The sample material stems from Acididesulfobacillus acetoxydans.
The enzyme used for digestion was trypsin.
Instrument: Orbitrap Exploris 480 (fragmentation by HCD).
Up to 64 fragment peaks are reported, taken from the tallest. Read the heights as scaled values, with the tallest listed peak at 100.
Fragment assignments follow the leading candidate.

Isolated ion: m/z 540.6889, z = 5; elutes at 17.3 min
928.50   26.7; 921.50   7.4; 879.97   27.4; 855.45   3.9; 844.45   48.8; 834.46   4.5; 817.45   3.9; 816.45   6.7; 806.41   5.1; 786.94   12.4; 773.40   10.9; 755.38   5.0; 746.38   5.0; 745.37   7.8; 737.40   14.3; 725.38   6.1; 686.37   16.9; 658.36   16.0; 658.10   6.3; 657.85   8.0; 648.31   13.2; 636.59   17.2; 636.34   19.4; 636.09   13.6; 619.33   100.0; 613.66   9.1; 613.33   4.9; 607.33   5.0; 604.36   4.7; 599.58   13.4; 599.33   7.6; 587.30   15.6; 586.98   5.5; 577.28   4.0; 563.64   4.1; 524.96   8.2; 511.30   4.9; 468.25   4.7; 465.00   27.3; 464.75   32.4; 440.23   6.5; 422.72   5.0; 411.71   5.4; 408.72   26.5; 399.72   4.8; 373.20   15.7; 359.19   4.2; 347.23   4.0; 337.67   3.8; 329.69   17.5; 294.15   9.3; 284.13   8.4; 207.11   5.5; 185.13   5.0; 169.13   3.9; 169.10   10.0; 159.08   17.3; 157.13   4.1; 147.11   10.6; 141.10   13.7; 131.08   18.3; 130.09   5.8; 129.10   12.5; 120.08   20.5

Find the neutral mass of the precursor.
2698.408 Da, obtained as 5 × (m/z − 1.00728).

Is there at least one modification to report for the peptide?
Negative.

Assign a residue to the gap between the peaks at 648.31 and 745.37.
Taking the difference yields 97.06, in agreement with proline (P), residue mass 97.05.

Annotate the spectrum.
- 147.11: y1 +K
- 347.23: y3 +TV
- 834.46: y7
- 921.50: y8 +S
- 737.40: y13^2
- 786.94: y14^2 +V
- 524.96: y14^3
- 879.97: y16^2 +AD
- 586.98: y16^3
- 928.50: y17^2 +P
- 619.33: y17^3
- 159.08: b2 +AS
- 648.31: b6
- 745.37: b7 +P
- 844.45: b8 +V
- 422.72: b8^2
- 129.10: y1-18
- 130.09: y1-17
- 816.45: y7-18
- 817.45: y7-17
- 408.72: y7-18^2
- 131.08: a2
- 141.10: internal PA-28
- 169.10: internal PA
- 284.13: internal PAD
- 440.23: internal GREP
- 120.08: F immonium

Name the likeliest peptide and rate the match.
ASFGREPVPADVGREPLSTEKETVK (0.99)

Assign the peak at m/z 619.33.
The identity of the m/z 619.33 peak is y17^3: the last 17 residues (PADVGREPLSTEKETVK), charge 3+.

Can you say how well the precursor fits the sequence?
Error +5.7 ppm vs. calculated m/z 540.6858.

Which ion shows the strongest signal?
The peak at m/z 619.33 belongs to y17^3, i.e. the last 17 residues (PADVGREPLSTEKETVK), charge 3+.